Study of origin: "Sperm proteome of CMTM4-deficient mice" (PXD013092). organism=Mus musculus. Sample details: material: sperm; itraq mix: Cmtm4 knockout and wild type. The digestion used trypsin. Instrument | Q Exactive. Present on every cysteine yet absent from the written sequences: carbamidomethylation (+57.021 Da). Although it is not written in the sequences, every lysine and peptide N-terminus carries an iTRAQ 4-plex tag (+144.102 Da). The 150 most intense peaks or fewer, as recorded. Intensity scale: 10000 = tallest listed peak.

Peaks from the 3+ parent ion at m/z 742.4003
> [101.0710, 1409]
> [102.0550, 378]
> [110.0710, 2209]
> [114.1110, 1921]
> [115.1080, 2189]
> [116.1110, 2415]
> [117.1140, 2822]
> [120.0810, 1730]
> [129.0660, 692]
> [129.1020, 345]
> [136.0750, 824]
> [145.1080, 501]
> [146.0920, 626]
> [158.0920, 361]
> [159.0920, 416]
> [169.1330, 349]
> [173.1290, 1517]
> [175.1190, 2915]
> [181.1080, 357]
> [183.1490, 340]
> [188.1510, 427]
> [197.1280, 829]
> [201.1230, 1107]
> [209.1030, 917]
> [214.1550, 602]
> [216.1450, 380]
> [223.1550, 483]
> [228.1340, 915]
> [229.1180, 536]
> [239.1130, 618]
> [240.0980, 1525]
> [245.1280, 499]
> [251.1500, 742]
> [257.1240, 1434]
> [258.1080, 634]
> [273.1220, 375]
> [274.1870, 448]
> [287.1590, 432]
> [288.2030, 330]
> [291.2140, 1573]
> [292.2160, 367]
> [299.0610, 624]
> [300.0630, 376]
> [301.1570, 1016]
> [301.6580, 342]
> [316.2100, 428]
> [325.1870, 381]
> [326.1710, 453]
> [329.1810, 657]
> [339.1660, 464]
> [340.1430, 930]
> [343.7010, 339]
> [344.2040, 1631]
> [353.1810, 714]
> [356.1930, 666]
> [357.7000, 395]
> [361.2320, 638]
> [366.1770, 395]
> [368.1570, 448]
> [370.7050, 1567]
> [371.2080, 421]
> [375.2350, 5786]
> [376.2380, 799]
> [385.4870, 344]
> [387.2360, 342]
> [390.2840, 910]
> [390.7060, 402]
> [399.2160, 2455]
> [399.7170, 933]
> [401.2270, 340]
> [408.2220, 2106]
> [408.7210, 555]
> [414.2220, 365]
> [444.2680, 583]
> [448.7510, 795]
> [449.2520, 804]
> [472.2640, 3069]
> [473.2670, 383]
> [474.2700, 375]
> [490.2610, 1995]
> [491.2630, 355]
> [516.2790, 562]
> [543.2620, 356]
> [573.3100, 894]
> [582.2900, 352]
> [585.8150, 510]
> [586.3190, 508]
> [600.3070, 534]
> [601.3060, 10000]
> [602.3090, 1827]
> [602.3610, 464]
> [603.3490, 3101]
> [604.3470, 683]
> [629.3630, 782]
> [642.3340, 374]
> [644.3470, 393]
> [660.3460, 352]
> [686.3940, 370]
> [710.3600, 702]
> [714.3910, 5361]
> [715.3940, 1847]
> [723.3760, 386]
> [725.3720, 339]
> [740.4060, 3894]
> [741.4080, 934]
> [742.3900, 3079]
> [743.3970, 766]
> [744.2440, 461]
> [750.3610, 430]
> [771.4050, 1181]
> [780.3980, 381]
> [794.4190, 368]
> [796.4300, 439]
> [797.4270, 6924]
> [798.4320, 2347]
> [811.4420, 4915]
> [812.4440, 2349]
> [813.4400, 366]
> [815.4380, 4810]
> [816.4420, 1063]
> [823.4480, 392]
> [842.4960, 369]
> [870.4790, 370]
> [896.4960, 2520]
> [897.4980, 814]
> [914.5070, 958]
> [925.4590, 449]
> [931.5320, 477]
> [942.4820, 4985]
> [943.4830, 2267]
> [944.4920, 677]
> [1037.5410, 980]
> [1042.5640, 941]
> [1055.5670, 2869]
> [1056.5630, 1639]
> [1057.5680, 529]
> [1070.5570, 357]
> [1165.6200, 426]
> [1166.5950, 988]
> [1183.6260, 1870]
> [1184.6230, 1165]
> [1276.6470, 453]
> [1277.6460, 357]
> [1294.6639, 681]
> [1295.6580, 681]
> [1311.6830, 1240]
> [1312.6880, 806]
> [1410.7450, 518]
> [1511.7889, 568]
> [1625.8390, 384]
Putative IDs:
  AQQEITVQQLMAHLDSIR, probability 99%
Precursor error: +1.6 ppm; Explained intensity: 74%; Cleavages seen: 17 of 17; Source protein: Coiled-coil domain-containing protein 90B, mitochondrial (Ccdc90b, Q8C3X2); Residues: 106-123; Protein's organism: Mus musculus
Ion assignments:
- y1, 175.1190
- y2, 288.2030
- y3, 375.2350
- y4, 490.2610
- y5, 603.3490
- y6, 740.4060
- y6²⁺, 370.7050
- y7, 811.4420
- y8, 942.4820
- y9, 1055.5670
- y10, 1183.6260
- y11, 1311.6830
- y12, 1410.7450
- y13, 1511.7889
- b1, 216.1450
- b2, 344.2040
- b3, 472.2640
- b4, 601.3060
- b5, 714.3910
- b6, 815.4380
- b7, 914.5070
- b8, 1042.5640
- y1-NH3, 158.0920
- y6-NH3, 723.3760
- y7-NH3, 794.4190
- y8-NH3, 925.4590
- y10-H2O, 1165.6200
- y10-NH3, 1166.5950
- y11-NH3, 1294.6639
- b6-H2O, 797.4270
- b7-H2O, 896.4960
- a1, 188.1510
- a2, 316.2100
- a3, 444.2680
- a4, 573.3100
- a5, 686.3940
- TV-CO internal, 173.1290
- AH-CO internal, 181.1080
- TV internal, 201.1230
- AH internal, 209.1030
- HL-CO internal, 223.1550
- VQ internal, 228.1340
- LD internal, 229.1180
- QE-H2O internal, 240.0980
- HL internal, 251.1500
- QQ internal, 257.1240
- QE internal, 258.1080
- TVQ internal, 329.1810
- MAH internal, 340.1430
- VQQ internal, 356.1930
- HLD internal, 366.1770
- imm. Q, 101.0710
- imm. E, 102.0550
- imm. H, 110.0710
- cleaved tag, 145.1080
- tag reporter, 114.1110
- tag reporter, 115.1080
- tag reporter, 116.1110
- tag reporter, 117.1140
- y6²⁺ isotope, 371.2080
- y3 isotope, 376.2380
- b3 isotope, 473.2670
- y4 isotope, 491.2630
- b4 isotope, 602.3090
- y5 isotope, 604.3470
- b5 isotope, 715.3940
- y6 isotope, 741.4080
- b6-H2O isotope, 798.4320
- y7 isotope, 812.4440
- y7 2nd isotope, 813.4400
- b6 isotope, 816.4420
- b7-H2O isotope, 897.4980
- y8 isotope, 943.4830
- y8 2nd isotope, 944.4920
- y9 isotope, 1056.5630
- y9 2nd isotope, 1057.5680
- y10 isotope, 1184.6230
- y11-NH3 isotope, 1295.6580
- y11 isotope, 1312.6880